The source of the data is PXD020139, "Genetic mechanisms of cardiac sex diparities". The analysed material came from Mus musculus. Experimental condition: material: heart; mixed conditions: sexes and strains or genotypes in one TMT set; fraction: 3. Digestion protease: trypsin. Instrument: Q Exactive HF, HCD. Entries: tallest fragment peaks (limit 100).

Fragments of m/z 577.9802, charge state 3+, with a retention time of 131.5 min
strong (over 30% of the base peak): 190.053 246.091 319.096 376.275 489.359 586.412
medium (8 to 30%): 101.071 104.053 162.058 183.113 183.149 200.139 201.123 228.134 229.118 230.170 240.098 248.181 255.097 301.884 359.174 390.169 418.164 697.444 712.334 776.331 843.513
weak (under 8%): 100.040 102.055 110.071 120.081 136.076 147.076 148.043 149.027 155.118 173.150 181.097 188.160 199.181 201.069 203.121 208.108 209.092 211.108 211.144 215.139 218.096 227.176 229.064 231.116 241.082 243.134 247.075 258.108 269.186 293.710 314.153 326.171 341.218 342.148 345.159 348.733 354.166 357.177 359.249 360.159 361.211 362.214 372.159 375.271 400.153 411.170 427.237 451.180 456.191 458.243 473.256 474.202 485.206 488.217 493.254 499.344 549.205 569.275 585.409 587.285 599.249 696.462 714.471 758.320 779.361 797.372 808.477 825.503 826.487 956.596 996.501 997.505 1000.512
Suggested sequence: [Acetyl]-M[Oxidation]EVMNLIEQPIK[TMT6plex]
Reliability: almost certain, 99%
Alternatives: none in contention
Modifications: acetylation on the N-terminus, oxidation on M1 and a TMT 6/10/11-plex tag on K12
Error: +2.2 ppm
Bond coverage: 10 of 11
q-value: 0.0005
From protein: Junction plakoglobin (Jup, Q02257)
Position in protein: 1-12
Measured neutral mass: 1730.919 Da
Stretches of unproven order: N5-L6
Ion assignments: 586.412 -> y3 | 190.053 -> b1 | 376.275 -> y1 | 246.091 -> int. MN | 319.096 -> b2 | 489.359 -> y2 | 230.170 -> intact tag | 418.164 -> b3 | 697.444 -> y4-17 | 359.174 -> int. MNL | 201.123 -> int. EV-28 | 255.097 -> b2-64 | 183.149 -> int. PI-28 | 843.513 -> y5 | 104.053 -> imm. M | 240.098 -> int. EQ-18 | 162.058 -> a1 | 228.134 -> int. NL | 390.169 -> a3 | 776.331 -> b6 | 200.139 -> int. NL-28 | 712.334 -> b6-64 | 229.118 -> int. EV | 101.071 -> imm. Q | 102.055 -> imm. E | 345.159 -> int. VMN | 293.710 -> y3^2+ | 354.166 -> b3-64 | 599.249 -> b5-64 | 474.202 -> int. EVMN | 341.218 -> int. NLI | 258.108 -> int. EQ | 342.148 -> int. EVM-18 | 243.134 -> int. IE | 549.205 -> b4 | 696.462 -> y4-18 | 956.596 -> y6 | 714.471 -> y4 | 825.503 -> y5-18 | 199.181 -> int. LI-28 | 400.153 -> b3-18 | 458.243 -> int. VMNL | 203.121 -> int. VM-28 | 227.176 -> int. LI | 231.116 -> int. VM | 360.159 -> int. EVM | 211.108 -> int. EV-18 | 826.487 -> y5-17 | 485.206 -> b4-64 | 218.096 -> int. MN-28 | 211.144 -> int. PI | 215.139 -> int. IE-28 | 359.249 -> y1-17 | 758.320 -> b6-18